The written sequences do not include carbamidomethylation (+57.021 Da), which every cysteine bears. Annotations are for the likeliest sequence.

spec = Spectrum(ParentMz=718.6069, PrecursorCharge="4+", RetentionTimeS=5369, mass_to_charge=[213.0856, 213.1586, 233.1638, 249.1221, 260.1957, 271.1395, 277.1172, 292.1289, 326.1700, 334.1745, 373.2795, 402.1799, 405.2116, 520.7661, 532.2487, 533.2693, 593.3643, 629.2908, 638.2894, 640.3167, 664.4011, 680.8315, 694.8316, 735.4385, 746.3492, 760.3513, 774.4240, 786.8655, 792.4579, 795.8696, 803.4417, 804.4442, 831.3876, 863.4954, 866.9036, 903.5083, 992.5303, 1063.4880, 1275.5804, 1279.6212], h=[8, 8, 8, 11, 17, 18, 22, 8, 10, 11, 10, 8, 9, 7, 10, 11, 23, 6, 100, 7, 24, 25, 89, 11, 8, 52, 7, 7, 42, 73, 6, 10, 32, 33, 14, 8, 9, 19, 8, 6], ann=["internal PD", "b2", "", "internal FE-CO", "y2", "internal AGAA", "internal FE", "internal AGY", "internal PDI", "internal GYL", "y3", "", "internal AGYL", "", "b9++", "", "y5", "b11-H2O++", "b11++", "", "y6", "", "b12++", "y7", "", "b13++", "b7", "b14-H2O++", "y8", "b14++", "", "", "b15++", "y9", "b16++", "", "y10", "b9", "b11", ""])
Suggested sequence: VIVHTSHCEPDIMAAAFEAGAAGYLIK - very strong
PTMs: only the fixed ones; Elemental formula: C128H199N33O38S2; Calculated monoisotopic mass: 2870.4095 Da; Error: -3.8 ppm; From protein: Response regulatory domain-containing protein (NITMOv2_4039, A0A0K2GHJ5); Organism: Nitrospira moscoviensis; Residues whose order the peaks leave open: V1-I2, V3-H7, C8-E9, P10-D11, G23-Y24, I26-K27

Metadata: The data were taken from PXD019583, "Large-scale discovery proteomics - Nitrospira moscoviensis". Sample source (organism): Nitrospira moscoviensis. Recorded for this sample: run type: fraction series; strain: M-1; genome: NZ_CP011801.1; material: cells; medium: NOB mineral salts medium with nitrite; setting: membrane bioreactor, steady state; extract: soluble protein fraction, high pH reversed-phase fractionated; fraction: high pH fraction 7. Protease: trypsin. The experiment used Q Exactive as its mass spectrometer.